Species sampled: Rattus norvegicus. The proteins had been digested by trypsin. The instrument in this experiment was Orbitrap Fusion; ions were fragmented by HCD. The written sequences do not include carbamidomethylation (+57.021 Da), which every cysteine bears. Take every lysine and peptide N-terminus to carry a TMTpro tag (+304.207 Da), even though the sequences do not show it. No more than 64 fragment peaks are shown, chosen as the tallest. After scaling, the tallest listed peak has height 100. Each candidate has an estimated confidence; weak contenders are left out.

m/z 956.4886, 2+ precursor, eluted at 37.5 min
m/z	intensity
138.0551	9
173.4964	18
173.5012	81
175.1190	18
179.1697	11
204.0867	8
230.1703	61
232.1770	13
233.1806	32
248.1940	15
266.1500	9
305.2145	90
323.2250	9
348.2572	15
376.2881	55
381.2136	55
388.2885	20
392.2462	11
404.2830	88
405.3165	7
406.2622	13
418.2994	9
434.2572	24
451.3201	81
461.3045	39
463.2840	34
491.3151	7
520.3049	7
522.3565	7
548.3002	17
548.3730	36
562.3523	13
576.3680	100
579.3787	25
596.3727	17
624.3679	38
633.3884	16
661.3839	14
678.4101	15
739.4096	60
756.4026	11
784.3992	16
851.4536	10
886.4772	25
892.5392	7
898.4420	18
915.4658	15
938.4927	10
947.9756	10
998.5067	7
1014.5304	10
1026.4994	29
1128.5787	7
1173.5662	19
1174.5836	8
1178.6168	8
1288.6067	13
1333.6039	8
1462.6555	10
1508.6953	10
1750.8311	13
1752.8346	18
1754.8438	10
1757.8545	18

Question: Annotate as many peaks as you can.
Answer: whole tag 305.2145; a1 376.2881; b1 404.2830; y1 451.3201; b2 461.3045; y2-NH3 562.3523; y2 579.3787; a3 596.3727; b3 624.3679; y3 739.4096; a4 756.4026; b4 784.3992; y4 886.4772; b5 898.4420; precursor-NH3 2+ 947.9756; a6 998.5067; y5 1014.5304; b6 1026.4994; y6 1128.5787; b7 1173.5662; y7 1288.6067; b8 1333.6039; y9 1508.6953

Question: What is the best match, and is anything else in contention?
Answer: VGYCNQFCQK [very high, 99%]